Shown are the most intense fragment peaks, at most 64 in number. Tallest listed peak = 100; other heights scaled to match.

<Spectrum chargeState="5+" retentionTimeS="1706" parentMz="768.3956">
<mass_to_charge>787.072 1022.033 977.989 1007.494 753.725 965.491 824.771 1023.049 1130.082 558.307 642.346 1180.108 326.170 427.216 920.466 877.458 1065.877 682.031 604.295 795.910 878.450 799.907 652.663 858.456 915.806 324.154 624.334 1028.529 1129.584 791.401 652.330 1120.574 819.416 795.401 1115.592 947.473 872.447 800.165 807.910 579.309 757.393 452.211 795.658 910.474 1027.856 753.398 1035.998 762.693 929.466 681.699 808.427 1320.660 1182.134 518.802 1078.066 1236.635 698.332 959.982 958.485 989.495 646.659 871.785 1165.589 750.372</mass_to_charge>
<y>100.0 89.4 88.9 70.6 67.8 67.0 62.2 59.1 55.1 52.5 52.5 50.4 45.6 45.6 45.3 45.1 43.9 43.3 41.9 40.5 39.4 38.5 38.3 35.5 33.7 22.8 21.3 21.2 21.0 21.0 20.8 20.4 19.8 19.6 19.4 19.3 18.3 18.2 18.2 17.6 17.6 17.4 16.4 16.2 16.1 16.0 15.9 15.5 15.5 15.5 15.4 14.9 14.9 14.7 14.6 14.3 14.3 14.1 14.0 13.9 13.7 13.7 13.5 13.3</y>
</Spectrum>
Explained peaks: 324.154 is int. PPE | 326.170 is int. PVE | 427.216 is int. PVET | 452.211 is int. PPEQ | 604.295 is y5 | 624.334 is b6-18 | 642.346 is b6 | 652.330 is y12-17^2+ | 681.699 is y18^3+ | 753.398 is y20^3+ | 787.072 is y21^3+ | 819.416 is y7 | 824.771 is y22^3+ | 858.456 is y23^3+ | 877.458 is y24^3+ | 915.806 is y25^3+ | 920.466 is y8 | 947.473 is b9-18 | 958.485 is y26^3+ | 965.491 is b9 | 989.495 is y9-18 | 1007.494 is y9 | 1022.033 is y18^2+ | 1120.574 is y10 | 1129.584 is y20^2+ | 1130.082 is y20^2+ isotope | 1180.108 is y21^2+ | 1236.635 is y22^2+ | 1320.660 is y12
Proposed sequence: SKPVETPPEQN[Deamidated]GTLTSQPNNRLKEAISTSKEQEAK
Confidence: 65%
Not ruled out: SKPVETPPEQNGTLTSQPNNRLKEAISTSKEQEAK at M+1 (15%); SKPVETPPEQ[Deamidated]NGTLTSQPNNRLKEAISTSKEQEAK (5%)
Protein's organism: Homo sapiens

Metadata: Organism(s): Homo sapiens. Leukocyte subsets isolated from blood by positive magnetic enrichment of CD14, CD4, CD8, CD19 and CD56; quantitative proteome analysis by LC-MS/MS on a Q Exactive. Recorded for this sample: clinical group: rheumatoid arthritis; material: CD14+ monocytes; method: LC-MS/MS Q Exactive. Cleaved with trypsin. Spectra were acquired by HCD fragmentation.